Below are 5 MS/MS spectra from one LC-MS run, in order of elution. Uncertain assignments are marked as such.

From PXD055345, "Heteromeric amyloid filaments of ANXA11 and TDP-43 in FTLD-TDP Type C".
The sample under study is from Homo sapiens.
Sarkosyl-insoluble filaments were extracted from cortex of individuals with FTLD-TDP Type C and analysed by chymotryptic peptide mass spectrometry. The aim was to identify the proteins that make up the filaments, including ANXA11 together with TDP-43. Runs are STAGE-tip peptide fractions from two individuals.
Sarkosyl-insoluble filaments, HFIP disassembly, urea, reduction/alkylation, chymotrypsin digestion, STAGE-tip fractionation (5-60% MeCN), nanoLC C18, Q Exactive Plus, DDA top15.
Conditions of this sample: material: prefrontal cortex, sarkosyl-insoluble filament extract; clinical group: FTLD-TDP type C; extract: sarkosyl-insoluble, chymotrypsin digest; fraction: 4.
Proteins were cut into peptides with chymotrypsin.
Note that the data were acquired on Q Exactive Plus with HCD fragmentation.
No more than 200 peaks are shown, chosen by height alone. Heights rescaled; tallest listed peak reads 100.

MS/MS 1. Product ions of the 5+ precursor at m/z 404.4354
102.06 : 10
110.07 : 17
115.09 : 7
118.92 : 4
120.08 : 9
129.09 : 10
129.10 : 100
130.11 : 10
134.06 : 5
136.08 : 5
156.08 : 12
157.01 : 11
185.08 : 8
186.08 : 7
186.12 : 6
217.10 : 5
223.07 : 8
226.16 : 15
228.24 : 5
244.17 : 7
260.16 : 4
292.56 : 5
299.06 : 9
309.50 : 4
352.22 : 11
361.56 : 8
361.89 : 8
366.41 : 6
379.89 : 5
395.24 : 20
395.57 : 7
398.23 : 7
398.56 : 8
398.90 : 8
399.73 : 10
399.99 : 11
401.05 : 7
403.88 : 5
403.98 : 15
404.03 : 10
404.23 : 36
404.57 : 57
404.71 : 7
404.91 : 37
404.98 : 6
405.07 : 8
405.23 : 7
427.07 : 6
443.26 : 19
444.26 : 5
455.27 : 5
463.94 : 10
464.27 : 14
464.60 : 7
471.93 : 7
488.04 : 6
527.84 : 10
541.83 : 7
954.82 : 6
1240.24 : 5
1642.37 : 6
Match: unidentified

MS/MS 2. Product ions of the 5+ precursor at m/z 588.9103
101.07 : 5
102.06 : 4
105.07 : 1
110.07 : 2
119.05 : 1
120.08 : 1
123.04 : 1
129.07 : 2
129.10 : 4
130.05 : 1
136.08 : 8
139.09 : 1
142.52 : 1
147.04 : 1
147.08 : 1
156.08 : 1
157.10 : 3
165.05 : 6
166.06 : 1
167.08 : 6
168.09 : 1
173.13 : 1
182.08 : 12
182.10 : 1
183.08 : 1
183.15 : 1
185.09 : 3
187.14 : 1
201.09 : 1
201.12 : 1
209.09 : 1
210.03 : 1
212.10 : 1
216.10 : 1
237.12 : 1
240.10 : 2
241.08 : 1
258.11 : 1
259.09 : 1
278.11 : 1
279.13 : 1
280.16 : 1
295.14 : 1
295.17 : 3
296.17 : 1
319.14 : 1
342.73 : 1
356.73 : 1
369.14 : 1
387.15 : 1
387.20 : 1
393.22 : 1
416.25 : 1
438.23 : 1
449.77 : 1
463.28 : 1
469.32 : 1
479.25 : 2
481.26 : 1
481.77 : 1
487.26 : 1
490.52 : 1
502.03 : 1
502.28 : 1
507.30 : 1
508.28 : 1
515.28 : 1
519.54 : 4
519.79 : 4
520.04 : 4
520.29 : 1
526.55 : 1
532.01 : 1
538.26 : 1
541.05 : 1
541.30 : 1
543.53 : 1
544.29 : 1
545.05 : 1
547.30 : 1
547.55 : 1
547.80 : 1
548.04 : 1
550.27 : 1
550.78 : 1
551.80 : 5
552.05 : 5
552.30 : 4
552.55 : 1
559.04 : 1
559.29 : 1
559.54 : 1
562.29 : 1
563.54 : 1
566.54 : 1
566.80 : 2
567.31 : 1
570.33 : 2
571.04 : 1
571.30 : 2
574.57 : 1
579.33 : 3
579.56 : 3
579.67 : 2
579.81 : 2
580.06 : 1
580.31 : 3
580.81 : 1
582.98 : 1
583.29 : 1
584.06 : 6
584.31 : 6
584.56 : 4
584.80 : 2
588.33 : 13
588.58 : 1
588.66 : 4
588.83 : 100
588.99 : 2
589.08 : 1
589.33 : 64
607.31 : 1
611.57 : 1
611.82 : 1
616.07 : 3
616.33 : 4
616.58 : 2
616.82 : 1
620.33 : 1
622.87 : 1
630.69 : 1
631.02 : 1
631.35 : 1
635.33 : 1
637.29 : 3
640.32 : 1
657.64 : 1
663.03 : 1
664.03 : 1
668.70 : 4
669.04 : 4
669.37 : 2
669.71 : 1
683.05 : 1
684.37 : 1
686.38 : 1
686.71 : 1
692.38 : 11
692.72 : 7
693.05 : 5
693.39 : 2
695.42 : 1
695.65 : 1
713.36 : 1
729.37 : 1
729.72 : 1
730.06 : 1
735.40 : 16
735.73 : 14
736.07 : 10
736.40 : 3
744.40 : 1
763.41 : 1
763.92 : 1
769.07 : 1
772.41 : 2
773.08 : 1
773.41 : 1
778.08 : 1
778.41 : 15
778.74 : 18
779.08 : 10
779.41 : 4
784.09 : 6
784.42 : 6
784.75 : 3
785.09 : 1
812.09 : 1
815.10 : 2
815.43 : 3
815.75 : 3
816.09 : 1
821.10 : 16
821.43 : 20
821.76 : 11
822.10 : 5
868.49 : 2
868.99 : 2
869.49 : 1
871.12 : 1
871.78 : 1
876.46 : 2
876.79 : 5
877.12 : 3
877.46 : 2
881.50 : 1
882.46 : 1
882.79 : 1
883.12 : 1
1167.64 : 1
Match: no reliable match

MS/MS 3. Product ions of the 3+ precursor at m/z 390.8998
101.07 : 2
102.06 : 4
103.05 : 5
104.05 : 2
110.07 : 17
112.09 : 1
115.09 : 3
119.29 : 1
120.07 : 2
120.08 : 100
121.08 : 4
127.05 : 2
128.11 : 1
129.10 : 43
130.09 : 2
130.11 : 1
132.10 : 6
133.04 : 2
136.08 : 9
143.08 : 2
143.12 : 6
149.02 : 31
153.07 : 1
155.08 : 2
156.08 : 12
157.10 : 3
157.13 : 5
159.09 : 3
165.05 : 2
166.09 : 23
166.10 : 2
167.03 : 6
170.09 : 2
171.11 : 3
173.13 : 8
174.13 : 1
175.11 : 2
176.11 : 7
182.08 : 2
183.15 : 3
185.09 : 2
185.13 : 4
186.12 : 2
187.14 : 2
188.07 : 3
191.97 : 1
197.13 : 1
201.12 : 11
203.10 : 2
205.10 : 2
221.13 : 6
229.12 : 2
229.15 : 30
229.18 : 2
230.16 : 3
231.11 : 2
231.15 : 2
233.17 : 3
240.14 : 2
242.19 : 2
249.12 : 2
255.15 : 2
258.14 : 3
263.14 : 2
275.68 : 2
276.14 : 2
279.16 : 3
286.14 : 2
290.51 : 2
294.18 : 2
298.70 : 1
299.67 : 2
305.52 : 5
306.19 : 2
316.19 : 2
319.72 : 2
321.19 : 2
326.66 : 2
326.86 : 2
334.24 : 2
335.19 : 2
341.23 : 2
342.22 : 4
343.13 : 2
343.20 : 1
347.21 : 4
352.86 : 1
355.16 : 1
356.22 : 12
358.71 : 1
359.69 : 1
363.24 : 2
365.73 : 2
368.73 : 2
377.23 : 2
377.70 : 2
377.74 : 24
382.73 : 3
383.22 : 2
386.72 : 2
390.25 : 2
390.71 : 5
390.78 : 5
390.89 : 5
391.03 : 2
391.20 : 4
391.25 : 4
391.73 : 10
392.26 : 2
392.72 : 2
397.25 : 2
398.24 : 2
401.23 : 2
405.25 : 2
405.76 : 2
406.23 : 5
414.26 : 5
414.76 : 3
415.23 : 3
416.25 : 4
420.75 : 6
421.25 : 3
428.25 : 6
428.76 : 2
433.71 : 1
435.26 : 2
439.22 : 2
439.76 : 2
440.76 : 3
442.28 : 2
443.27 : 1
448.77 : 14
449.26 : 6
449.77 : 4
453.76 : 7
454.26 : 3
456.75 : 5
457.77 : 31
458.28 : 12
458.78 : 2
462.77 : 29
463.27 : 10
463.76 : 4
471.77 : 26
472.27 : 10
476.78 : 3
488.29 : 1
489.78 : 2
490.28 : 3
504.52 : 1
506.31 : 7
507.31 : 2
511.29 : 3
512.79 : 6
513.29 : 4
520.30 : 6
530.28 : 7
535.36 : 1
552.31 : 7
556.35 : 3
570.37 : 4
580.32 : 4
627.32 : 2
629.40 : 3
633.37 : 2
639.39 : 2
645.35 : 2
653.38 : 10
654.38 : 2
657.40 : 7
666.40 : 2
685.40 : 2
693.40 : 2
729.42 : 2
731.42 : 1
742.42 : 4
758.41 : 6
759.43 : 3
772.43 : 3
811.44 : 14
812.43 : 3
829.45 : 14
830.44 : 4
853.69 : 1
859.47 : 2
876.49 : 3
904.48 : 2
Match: none found

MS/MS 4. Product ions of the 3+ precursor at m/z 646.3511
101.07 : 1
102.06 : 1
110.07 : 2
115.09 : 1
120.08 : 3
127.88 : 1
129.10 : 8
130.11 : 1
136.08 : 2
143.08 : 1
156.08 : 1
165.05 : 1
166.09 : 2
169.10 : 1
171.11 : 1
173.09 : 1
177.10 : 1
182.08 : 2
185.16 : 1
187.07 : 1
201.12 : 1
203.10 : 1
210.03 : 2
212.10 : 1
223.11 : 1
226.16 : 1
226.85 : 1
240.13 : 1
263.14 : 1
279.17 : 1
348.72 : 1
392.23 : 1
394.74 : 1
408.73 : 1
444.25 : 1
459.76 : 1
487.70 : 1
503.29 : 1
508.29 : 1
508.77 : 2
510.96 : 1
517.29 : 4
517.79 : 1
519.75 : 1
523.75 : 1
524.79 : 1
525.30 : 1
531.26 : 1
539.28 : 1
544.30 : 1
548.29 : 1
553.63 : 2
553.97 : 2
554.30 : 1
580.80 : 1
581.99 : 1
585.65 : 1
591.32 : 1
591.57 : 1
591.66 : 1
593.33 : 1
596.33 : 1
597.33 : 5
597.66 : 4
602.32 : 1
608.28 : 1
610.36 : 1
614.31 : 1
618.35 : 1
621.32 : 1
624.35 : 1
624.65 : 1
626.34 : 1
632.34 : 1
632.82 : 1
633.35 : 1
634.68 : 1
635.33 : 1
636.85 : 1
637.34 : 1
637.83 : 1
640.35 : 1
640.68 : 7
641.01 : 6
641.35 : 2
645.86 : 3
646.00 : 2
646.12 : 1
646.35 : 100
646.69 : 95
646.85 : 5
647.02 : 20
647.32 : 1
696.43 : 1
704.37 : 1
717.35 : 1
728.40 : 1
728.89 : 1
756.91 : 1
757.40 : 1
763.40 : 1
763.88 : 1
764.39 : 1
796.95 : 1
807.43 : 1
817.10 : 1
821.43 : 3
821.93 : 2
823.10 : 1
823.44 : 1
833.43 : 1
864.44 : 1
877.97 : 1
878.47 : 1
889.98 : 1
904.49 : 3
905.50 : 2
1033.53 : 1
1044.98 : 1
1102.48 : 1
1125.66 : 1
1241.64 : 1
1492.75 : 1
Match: AALRQRHAEPSRVGELF
Confidence: high
Elemental formula: C84H137N29O24
Interpreted peaks:
  101.07 imm(Q)
  102.06 imm(E)
  110.07 imm(H)
  115.09 a2
  120.08 imm(F)
  143.08 b2
  166.09 y1
  279.17 y2
  348.72 b6++
  408.73 b7-NH3++
  444.25 b8-NH3++
  508.29 b9-H2O++
  508.77 b9-NH3++
  517.29 b9++
  517.79 b9++ isotope
  621.32 y11++
  640.35 precursor-H2O+++
  640.68 precursor-NH3+++
  641.01 precursor-NH3+++ isotope
  641.35 precursor-NH3+++ 2nd isotope
  646.35 precursor+++
  646.69 precursor+++ isotope
  647.02 precursor+++ 2nd isotope
  696.43 b6
  728.40 b13-NH3++
  756.91 b14-NH3++
  757.40 b14-NH3++ isotope
  763.40 y13++
  807.43 y7
  821.43 b15-NH3++
  821.93 b15-NH3++ isotope
  877.97 b16-NH3++
  878.47 b16-NH3++ isotope
  904.49 y8
  905.50 y8 isotope
  1033.53 y9
  1241.64 y11

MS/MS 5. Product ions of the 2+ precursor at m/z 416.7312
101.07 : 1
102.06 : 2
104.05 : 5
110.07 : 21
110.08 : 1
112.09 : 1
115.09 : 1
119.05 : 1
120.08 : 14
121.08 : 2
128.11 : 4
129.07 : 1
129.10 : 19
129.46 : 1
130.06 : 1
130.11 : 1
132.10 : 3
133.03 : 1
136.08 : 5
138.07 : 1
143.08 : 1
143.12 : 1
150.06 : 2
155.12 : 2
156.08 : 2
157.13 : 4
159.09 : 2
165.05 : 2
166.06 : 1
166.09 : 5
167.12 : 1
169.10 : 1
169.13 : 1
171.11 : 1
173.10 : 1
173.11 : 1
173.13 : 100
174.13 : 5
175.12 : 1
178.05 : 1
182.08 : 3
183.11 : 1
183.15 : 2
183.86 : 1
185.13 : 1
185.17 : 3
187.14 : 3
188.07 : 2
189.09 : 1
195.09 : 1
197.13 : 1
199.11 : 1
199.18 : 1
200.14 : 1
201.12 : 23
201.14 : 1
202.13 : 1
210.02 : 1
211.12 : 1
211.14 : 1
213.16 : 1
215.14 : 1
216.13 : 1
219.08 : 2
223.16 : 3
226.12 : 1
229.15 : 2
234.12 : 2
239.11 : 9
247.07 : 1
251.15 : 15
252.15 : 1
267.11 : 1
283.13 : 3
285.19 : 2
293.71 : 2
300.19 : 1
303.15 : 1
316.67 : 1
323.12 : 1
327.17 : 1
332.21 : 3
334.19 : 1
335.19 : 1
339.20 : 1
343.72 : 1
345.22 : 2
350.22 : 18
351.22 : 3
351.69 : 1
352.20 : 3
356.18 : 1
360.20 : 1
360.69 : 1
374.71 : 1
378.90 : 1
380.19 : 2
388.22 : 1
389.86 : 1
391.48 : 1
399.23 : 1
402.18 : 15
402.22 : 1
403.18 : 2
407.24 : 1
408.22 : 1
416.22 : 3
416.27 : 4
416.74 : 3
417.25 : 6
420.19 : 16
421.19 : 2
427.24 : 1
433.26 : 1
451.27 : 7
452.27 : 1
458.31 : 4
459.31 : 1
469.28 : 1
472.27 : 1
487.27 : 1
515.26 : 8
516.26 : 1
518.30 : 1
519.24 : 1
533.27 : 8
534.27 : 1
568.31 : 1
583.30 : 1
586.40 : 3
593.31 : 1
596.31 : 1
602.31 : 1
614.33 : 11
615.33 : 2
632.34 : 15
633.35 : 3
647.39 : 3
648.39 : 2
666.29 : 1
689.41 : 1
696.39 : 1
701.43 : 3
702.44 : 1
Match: SLVLHTY
Confidence: high
Elemental formula: C39H61N9O11
Interpreted peaks:
  110.07 imm(H)
  136.08 imm(Y)
  173.13 a2
  174.13 a2 isotope
  182.08 y1
  183.11 b2-H2O
  185.17 int(LV-CO)
  201.12 b2
  202.13 b2 isotope
  211.12 int(HT-CO)
  213.16 int(LV)
  223.16 int(LH-CO)
  239.11 int(HT)
  251.15 int(LH)
  252.15 int(LH) isotope
  283.13 y2
  300.19 b3
  334.19 int(LHT-H2O)
  350.22 int(VLH)
  351.22 int(VLH) isotope
  352.20 int(LHT)
  402.18 y3-H2O
  403.18 y3-H2O isotope
  408.22 precursor-NH3++
  420.19 y3
  421.19 y3 isotope
  451.27 int(VLHT)
  452.27 int(VLHT) isotope
  515.26 y4-H2O
  516.26 y4-H2O isotope
  533.27 y4
  534.27 y4 isotope
  614.33 y5-H2O
  615.33 y5-H2O isotope
  632.34 y5
  633.35 y5 isotope